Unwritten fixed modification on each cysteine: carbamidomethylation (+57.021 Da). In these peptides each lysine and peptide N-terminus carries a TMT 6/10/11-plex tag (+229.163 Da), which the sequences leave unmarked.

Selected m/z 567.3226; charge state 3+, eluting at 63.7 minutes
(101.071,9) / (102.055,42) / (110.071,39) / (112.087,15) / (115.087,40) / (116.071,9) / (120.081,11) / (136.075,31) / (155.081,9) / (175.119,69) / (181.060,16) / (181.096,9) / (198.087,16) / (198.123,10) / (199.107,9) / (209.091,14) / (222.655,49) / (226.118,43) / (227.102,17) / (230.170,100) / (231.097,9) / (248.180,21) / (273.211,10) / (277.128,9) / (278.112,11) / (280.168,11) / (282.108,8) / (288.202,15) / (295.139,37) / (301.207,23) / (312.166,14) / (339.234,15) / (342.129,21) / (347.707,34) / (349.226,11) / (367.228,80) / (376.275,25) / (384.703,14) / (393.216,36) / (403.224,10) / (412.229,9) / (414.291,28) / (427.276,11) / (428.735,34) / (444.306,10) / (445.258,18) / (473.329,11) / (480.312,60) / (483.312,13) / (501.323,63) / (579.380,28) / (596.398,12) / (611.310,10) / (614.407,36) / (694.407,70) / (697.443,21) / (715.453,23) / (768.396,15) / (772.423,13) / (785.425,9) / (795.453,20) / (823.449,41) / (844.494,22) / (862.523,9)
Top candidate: ALSLTEAPEDLRR (prob. 0.99)
PTMs: only the fixed ones
Elemental formula: C70[13C]4H127N20[15N]O24
Theoretical neutral mass: 1698.9467 Da
Matched intensity: 46%
Cleavages seen: 10 of 12
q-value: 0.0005
Observed mass: 1698.946 Da
Identified fragments: 175.119 = y1 | 444.306 = y3 | 222.655 = y3²⁺ | 280.168 = y4²⁺ | 785.425 = y6 | 393.216 = y6²⁺ | 428.735 = y7²⁺ | 301.207 = b1 | 414.291 = b2 | 501.323 = b3 | 614.407 = b4 | 715.453 = b5 | 844.494 = b6 | 427.276 = y3-NH3 | 768.396 = y6-NH3 | 384.703 = y6-NH3²⁺ | 483.312 = b3-H2O | 596.398 = b4-H2O | 697.443 = b5-H2O | 273.211 = a1 | 473.329 = a3 | 342.129 = internal PED | 611.310 = internal PEDLR | 102.055 = immonium E | 112.087 = immonium R-NH3 | 230.170 = cleaved tag

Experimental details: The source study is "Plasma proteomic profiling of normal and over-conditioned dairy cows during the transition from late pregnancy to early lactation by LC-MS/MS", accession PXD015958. Sampled organism(s): Bos taurus. The study asks how the plasma proteome of dairy cows changes during the transition from late pregnancy to early lactation, and whether it differs between over-conditioned (high body condition score) and normal cows. Plasma from 5 cows per group at days -49, +7 and +21 relative to calving was measured by TMT 10plex quantitative proteomics, with a pooled internal standard in each plex. Conditions of this sample: strain: Holstein; material: blood plasma. Peptides were produced with trypsin as the protease. The instrument was Q Exactive Plus.